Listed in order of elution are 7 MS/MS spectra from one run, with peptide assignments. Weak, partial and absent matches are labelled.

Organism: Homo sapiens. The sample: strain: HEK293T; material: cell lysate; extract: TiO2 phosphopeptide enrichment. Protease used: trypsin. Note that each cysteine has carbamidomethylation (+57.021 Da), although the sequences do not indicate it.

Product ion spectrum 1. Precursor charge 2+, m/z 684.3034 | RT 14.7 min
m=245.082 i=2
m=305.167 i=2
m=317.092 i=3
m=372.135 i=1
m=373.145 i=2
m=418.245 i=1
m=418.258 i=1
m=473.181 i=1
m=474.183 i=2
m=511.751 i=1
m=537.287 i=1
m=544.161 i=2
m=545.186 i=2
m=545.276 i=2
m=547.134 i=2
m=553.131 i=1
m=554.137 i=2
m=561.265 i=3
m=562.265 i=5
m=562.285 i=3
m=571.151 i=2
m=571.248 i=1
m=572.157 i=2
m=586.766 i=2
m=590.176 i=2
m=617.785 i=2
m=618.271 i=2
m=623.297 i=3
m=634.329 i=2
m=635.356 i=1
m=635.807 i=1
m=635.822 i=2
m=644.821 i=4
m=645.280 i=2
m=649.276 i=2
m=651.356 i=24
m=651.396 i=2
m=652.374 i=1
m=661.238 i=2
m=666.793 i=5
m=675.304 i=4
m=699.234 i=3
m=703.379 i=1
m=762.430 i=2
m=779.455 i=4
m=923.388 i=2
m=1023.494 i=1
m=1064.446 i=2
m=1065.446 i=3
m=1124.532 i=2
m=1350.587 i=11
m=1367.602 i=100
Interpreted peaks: 1367.602 -> prec, 651.356 -> y5, 562.265 -> y8²⁺, 779.455 -> y6, 675.304 -> prec-H2O²⁺, 699.234 -> b5-H2O, 617.785 -> y9-H2O²⁺, 245.082 -> b2, 618.271 -> y9-NH3²⁺, 571.151 -> b4-H2O, 762.430 -> y6-NH3, 634.329 -> y5-NH3, 1064.446 -> b8, 473.181 -> int TY[+79.9663]K, 537.287 -> y4-NH3, 511.751 -> y7²⁺
Top candidate: DETY[+79.9663]KPHLER 99%

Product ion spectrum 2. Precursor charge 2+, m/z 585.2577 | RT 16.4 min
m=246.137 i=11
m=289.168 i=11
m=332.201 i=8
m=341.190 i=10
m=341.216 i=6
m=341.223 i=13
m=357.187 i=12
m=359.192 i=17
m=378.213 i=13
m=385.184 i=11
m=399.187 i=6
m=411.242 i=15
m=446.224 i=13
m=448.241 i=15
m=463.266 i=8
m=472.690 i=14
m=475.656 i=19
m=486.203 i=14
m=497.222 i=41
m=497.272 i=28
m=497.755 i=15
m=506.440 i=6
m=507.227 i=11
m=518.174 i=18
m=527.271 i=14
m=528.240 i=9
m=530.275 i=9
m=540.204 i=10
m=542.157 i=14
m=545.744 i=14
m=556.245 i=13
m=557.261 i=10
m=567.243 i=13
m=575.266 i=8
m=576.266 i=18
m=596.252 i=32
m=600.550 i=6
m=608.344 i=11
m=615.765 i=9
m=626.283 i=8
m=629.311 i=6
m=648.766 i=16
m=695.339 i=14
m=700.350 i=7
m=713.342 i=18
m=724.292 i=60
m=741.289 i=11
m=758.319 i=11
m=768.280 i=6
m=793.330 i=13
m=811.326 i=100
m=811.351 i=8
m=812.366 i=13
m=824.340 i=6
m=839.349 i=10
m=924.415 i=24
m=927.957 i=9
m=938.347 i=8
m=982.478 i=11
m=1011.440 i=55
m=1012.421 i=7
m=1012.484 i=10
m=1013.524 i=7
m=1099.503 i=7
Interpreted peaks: 811.326 -> y7, 724.292 -> y6, 1011.440 -> y9, 497.222 -> y9-H2O²⁺, 497.272 -> y5-H3PO4, 924.415 -> y8, 713.342 -> y7-H3PO4, 359.192 -> b4, 446.224 -> b5, 557.261 -> b6-H2O, 575.266 -> b6, 341.216 -> y3
Top candidate: ASSLSESS[+79.9663]PPK 80% / ASSLSES[+79.9663]SPPK 20%

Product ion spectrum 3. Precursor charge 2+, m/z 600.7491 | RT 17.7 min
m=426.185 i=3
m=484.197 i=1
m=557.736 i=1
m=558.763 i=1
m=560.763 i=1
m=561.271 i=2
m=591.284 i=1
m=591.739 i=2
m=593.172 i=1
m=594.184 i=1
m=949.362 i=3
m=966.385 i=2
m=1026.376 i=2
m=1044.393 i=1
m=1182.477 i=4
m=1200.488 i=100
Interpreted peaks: 1200.488 -> prec, 426.185 -> y5²⁺, 949.362 -> y6-NH3, 591.739 -> prec-H2O²⁺, 966.385 -> y6, 1026.376 -> b7, 593.172 -> b4
Top candidate: SFDY[+79.9663]NYRR 85% / SFDYNY[+79.9663]RR 5%

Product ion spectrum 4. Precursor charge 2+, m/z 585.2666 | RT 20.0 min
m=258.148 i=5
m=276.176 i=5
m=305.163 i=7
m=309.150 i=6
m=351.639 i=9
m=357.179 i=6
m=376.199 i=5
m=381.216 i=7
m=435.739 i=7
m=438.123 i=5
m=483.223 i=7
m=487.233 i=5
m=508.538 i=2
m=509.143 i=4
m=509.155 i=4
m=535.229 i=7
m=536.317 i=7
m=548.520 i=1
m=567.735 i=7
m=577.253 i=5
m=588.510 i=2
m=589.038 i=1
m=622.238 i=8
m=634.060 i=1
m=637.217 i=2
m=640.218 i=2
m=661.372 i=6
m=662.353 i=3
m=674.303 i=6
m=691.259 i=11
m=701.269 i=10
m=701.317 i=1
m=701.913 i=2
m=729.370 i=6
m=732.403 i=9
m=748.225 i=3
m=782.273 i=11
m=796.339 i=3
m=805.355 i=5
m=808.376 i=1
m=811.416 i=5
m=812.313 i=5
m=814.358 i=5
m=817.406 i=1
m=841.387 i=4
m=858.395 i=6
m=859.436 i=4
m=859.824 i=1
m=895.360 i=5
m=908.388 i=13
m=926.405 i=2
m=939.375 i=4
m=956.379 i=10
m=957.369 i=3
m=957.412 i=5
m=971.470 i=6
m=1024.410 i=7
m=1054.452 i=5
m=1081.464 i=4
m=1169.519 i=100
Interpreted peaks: 1169.519 -> prec, 782.273 -> b6, 732.403 -> y6, 622.238 -> b5, 661.372 -> y5, 258.148 -> y2-NH3, 895.360 -> b7, 438.123 -> b3, 509.155 -> b4
Top candidate: Y[+79.9663]GHALCLQK 90%

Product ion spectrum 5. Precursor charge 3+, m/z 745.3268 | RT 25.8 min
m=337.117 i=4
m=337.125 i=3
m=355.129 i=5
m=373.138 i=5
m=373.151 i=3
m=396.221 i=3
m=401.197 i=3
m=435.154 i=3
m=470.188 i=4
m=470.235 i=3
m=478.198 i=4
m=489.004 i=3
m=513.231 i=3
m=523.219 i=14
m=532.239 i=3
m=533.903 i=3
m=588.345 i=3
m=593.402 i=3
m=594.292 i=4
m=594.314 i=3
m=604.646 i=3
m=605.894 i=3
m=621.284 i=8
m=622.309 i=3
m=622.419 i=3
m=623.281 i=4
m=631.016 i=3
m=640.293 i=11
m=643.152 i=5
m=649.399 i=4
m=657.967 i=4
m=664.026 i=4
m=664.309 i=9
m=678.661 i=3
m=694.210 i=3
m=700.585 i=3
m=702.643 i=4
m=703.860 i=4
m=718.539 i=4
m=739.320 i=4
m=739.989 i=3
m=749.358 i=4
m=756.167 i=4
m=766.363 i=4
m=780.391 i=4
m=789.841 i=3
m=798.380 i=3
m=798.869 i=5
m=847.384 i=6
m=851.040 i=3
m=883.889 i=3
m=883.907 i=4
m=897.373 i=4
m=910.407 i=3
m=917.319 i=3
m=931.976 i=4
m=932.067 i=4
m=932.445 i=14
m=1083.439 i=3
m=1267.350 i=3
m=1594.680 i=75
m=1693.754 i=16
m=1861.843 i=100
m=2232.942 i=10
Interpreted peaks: 1861.843 -> y17, 1594.680 -> y14, 1693.754 -> y15, 523.219 -> b5-H2O, 640.293 -> b6, 621.284 -> y17³⁺, 847.384 -> y15²⁺, 373.138 -> b3, 355.129 -> b3-H2O, 739.320 -> prec-H2O³⁺, 470.188 -> b4, 513.231 -> y8²⁺, 910.407 -> y7
Top candidate: EDQPAVPGETQGDSY[+79.9663]FTGKK 90%

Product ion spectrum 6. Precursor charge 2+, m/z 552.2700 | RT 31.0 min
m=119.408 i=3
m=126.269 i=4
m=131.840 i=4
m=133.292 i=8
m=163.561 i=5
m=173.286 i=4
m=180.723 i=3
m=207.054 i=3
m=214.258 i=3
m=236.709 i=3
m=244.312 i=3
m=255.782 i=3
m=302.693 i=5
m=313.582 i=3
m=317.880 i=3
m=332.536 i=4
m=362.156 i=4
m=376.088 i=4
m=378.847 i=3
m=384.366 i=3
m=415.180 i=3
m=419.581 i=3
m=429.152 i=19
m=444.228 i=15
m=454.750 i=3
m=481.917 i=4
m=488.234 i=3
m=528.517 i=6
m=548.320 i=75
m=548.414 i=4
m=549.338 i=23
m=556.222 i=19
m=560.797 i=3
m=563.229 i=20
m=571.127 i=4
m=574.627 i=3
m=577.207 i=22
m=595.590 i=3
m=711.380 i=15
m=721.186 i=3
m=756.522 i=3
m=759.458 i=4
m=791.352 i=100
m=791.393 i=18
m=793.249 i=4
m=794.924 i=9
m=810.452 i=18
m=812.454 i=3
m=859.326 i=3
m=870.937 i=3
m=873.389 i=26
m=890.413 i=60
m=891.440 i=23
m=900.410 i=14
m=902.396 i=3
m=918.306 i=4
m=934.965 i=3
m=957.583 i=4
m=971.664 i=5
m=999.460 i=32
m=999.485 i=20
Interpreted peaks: 791.352 -> y5, 548.320 -> y4, 890.413 -> y6, 873.389 -> y6-NH3, 556.222 -> b4
Top candidate: NVVY[+79.9663]PLYR 90%

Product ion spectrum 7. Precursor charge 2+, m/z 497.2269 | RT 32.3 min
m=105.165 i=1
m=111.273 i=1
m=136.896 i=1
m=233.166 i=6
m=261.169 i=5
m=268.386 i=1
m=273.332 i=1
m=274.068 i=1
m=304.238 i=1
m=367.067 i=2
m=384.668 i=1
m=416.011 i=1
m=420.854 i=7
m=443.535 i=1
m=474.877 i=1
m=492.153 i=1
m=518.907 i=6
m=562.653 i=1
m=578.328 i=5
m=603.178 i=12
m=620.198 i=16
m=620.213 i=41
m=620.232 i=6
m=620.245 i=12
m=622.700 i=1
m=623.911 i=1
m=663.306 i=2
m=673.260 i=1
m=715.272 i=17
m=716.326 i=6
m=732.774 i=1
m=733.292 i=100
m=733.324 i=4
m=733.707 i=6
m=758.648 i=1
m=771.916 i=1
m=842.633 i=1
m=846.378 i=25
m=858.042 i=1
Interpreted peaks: 733.292 -> y5, 620.213 -> y4, 846.378 -> y6, 715.272 -> y5-H2O, 603.178 -> y4-NH3, 233.166 -> a2
Top candidate: FLISY[+79.9663]DR 70%